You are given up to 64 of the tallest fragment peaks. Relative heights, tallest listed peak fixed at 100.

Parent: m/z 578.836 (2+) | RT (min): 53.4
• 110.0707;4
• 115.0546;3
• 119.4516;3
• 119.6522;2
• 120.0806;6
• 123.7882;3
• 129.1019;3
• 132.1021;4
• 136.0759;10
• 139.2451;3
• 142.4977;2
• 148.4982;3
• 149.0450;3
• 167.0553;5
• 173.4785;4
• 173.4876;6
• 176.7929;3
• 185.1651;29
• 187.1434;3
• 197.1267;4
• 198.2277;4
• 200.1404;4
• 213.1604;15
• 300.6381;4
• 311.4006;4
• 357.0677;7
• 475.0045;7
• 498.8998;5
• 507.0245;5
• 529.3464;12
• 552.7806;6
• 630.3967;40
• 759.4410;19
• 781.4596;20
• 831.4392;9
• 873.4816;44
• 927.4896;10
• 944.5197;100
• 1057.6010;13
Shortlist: {"VLANETGLARL": "99%"}
Elemental formula: C50H89N15O16
Calculated monoisotopic mass: 1155.6612 Da
Bonds covered: 7 of 10
Protein match: CREB/ATF bZIP transcription factor (CREBZF, Q9NS37)
Protein positions: 270-280
Species: Homo sapiens
Residues whose order the peaks leave open: G7-R10
Peak identities:
| m/z | ion |
|---|---|
| 132.1021 | y1 |
| 529.3464 | y5 |
| 630.3967 | y6 |
| 759.4410 | y7 |
| 873.4816 | y8 |
| 944.5197 | y9 |
| 1057.6010 | y10 |
| 213.1604 | b2 |
| 927.4896 | y9-NH3 |
| 185.1651 | a2 |

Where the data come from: Material from Homo sapiens was analysed. Conditions of this sample: run type: fraction series; strain: SK-N-MC expressing HLA-A*02:01; material: cells; health: Ewing sarcoma; treatment: untreated; extract: HLA class I peptides (bb7.2 immunoprecipitation); fraction: 10. Digestion: none; peptides measured without protease treatment. Acquired on Orbitrap Fusion.